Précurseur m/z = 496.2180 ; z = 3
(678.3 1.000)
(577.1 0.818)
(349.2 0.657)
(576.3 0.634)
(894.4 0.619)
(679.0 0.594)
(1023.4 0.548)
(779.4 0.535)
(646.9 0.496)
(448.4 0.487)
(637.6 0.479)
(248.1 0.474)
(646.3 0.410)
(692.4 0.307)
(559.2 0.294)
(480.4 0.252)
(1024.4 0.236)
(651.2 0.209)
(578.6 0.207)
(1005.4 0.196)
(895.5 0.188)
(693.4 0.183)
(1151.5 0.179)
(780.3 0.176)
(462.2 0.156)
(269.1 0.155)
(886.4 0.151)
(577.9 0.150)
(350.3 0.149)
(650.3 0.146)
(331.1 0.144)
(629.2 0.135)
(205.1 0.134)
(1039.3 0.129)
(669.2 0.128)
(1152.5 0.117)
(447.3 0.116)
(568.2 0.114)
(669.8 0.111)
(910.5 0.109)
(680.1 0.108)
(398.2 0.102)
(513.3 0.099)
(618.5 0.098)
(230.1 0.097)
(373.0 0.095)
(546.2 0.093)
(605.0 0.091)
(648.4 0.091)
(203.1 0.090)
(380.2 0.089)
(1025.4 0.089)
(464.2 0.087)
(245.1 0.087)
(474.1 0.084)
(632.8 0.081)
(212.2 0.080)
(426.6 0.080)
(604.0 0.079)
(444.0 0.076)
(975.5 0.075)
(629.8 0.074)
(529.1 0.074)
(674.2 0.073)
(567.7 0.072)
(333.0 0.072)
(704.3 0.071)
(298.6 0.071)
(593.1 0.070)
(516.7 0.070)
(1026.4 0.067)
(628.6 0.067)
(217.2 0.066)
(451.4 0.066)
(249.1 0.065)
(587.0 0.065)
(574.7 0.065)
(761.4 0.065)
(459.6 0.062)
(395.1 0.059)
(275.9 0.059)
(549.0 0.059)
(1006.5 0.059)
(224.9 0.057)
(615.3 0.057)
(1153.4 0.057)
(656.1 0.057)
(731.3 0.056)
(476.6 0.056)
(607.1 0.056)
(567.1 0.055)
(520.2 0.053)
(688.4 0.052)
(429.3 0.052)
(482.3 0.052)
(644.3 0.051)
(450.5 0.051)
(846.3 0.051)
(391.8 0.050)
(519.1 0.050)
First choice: MGM(+15.99)KEDSDEVTTK (uncertain, 55%); or M(+15.99)GMKEDSDEVTTK (uncertain, 40%)
Ions assigned (best match): y2-18 (230.1); y2 (248.1); y3 (349.2); y3 isotope (350.3); b7^2+ (398.2); y4 (448.4); b4 (464.2); b9^2+ (520.2); y10^2+ (576.3); y5 (577.1); y11^2+ (650.3); y12^2+ (678.3); y6 (692.4); y6 isotope (693.4); y7 (779.4); y7 isotope (780.3); y8 (894.4); y8 isotope (895.5); y9-18 (1005.4); y9-18 isotope (1006.5); y9 (1023.4); y9 isotope (1024.4); b9 (1039.3); y10 (1151.5); y10 isotope (1152.5)

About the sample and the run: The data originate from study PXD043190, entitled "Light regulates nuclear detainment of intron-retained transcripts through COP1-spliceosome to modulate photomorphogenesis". The sample comes from Arabidopsis thaliana. Digestion was done with trypsin. Which instrument and fragmentation? Orbitrap Fusion and HCD. Fragment m/z values are accurate only to about 0.5.